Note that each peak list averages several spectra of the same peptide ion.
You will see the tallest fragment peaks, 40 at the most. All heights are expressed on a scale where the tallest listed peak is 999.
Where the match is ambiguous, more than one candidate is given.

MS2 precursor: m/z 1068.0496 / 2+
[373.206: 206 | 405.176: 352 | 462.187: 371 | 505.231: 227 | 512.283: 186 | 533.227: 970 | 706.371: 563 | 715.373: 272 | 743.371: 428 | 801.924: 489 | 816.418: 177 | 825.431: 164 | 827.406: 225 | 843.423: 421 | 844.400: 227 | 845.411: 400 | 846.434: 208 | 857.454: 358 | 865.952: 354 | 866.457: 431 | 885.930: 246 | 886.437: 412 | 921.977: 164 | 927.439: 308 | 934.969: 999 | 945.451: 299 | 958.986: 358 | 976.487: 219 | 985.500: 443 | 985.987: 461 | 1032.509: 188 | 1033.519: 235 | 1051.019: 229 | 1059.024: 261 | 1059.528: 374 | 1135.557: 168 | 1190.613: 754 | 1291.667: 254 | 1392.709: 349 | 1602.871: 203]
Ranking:
1. AFGEQPITTPHIHPATAVTF, 99%
Chemical formula: C99H147N25O28
Backbone bonds with an ion: 11 of 19
Order not shown by the fragments: G3-E4, P6-I7, P10-I12, P14-V18
Peak identities: 373.21 int TAVT; 405.18 b(4); 462.19 int FGEQ; 505.23 a(5); 533.23 b(5); 706.37 y(7); 715.37 b(13)^2+; 743.37 b(7); 801.92 y(15)^2+; 816.42 a(8); 825.43 y(8)-H2O; 843.42 y(8); 844.40 b(8); 857.45 y(16)-NH3^2+; 865.95 y(16)^2+; 866.46 y(16)^2+ M+1; 921.98 y(17)-NH3^2+; 927.44 b(9)-H2O; 934.97 b(18)^2+; 945.45 b(9); 958.99 y(18)^2+; 976.49 b(19)-H2O^2+; 985.50 b(19)^2+; 985.99 b(19)^2+ M+1; 1032.51 y(19)^2+; 1059.02 prec-H2O^2+; 1059.53 prec-NH3^2+; 1190.61 y(11); 1291.67 y(12); 1392.71 y(13); 1602.87 y(15)

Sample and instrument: Source species: Zea mays. Fragmentation was carried out by CID.